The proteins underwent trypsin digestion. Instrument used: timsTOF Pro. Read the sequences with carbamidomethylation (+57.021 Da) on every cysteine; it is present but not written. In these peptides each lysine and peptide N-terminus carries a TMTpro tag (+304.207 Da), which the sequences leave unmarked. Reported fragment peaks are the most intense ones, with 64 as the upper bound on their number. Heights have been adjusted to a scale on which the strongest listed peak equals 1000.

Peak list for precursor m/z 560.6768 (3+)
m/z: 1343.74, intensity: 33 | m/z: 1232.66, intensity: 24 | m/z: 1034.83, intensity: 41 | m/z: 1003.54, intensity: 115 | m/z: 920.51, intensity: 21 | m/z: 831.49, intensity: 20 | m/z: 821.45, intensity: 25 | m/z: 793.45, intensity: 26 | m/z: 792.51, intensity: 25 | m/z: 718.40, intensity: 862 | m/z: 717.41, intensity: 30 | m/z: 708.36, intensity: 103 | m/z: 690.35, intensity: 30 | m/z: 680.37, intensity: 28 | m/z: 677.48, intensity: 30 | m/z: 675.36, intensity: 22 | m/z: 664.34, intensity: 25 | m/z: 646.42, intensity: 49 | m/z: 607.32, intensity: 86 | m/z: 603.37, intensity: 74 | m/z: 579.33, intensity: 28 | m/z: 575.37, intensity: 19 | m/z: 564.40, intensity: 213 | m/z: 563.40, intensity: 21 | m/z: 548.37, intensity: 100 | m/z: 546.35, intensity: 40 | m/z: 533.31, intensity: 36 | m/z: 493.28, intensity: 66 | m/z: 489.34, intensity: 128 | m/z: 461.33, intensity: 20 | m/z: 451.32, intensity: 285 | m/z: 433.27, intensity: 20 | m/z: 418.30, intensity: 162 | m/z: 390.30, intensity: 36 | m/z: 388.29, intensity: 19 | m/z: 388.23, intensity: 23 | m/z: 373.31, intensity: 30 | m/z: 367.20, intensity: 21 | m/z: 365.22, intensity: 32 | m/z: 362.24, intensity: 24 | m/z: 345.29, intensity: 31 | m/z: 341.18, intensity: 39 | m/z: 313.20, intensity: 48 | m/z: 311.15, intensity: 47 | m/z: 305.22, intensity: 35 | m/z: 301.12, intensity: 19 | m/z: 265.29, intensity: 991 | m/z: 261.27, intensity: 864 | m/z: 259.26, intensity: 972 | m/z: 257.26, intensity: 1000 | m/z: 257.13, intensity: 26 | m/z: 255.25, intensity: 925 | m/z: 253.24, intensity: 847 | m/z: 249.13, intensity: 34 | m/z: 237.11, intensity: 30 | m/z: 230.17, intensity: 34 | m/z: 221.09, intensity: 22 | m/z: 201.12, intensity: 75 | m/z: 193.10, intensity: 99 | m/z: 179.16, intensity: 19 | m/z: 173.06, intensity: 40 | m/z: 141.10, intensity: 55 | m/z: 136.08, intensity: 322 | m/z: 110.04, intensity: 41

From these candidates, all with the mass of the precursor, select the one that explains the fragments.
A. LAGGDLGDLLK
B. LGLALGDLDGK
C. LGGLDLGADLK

(A)

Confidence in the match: 99%
Peak labels:
mz,ion
451.32,y1
564.40,y2
677.48,y3
792.51,y4
418.30,b1
489.34,b2
546.35,b3
603.37,b4
718.40,b5
831.49,b6
1003.54,b8
390.30,a1
305.22,cleaved tag